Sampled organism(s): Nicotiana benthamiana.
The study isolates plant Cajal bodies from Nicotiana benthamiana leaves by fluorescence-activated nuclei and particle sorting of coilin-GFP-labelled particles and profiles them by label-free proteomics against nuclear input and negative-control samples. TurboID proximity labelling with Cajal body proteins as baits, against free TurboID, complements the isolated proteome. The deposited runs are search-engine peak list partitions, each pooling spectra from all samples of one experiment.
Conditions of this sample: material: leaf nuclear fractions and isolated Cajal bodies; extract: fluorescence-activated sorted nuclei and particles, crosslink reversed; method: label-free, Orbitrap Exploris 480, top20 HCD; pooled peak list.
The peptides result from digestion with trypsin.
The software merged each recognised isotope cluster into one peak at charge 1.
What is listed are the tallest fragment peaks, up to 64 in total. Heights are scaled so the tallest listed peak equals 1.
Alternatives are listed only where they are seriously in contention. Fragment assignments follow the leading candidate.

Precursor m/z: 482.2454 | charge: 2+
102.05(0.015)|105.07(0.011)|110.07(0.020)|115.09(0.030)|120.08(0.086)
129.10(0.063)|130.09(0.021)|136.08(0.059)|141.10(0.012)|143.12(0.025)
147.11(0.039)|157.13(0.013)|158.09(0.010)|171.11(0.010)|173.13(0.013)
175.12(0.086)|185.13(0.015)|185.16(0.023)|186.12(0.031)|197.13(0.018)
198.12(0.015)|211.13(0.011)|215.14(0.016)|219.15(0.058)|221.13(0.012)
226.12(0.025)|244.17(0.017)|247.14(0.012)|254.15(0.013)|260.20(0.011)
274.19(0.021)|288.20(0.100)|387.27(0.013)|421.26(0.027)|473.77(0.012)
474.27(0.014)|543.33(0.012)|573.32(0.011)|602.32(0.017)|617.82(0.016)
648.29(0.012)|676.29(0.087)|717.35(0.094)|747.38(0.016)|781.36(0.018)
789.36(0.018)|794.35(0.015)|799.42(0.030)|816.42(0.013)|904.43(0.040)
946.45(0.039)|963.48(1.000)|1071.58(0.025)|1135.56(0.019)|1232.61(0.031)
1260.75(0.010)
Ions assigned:
p	963.48
y(2)	288.20
b(5)	676.29
immonium F	120.08
y(1)	175.12
y(6)	781.36
b(6)	789.36
immonium E	102.05
a(5)	648.29
y(1)-NH3	158.09
Top candidate: (+26)-RGC(cam)FEIR
Assignment confidence: weak
Alternatives: FVDAQDIR (very weak)
Different peptides fit this precursor.
Measured neutral mass: 962.476 Da